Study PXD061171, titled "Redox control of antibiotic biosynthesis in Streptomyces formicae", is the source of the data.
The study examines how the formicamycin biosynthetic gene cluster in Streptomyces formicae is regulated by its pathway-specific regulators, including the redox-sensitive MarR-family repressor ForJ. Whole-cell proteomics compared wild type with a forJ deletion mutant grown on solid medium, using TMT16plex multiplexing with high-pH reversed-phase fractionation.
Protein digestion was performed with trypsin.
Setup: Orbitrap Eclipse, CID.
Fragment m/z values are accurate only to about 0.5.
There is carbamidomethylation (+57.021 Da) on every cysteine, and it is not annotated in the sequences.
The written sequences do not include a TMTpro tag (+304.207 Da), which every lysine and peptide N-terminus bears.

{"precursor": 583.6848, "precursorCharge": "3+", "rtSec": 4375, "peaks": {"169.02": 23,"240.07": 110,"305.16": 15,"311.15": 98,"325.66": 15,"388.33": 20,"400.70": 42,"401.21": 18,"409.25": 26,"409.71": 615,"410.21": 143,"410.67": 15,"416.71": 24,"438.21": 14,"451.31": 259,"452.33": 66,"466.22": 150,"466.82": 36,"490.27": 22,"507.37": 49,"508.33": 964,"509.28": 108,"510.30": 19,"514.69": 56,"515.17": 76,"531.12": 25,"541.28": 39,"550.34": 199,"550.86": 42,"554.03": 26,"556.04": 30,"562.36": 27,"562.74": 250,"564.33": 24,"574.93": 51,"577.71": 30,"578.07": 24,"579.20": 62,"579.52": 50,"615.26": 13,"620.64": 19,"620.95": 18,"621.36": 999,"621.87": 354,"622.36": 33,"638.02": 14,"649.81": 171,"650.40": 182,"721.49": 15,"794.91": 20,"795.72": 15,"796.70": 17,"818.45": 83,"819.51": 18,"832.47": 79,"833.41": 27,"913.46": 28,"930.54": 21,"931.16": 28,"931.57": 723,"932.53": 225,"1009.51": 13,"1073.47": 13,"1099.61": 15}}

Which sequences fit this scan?
1. LLGEDVPAAAGK, 99%

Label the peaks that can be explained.
* 409.71 = y6++
* 451.31 = y1+
* 452.33 = y1+ M+1
* 466.22 = b6++
* 490.27 = y2-H2O+
* 508.33 = y2+
* 509.28 = y2+ M+1
* 514.69 = b7++
* 541.28 = b8-H2O++
* 550.34 = b8++
* 562.36 = y3-NH3+
* 621.36 = b10++
* 649.81 = b11++
* 650.40 = y4+
* 721.49 = y5+
* 818.45 = y6+
* 819.51 = y6+ M+1
* 832.47 = b5+
* 833.41 = b5+ M+1
* 931.57 = b6+
* 932.53 = b6+ M+1
* 1099.61 = b8+

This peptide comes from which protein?
ATP synthase subunit alpha (atpA, A0A291QG55), residues 519 to 530.

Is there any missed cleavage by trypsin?
Missed cleavages: none.

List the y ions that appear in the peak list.
y1, y2, y4, y5 and y6.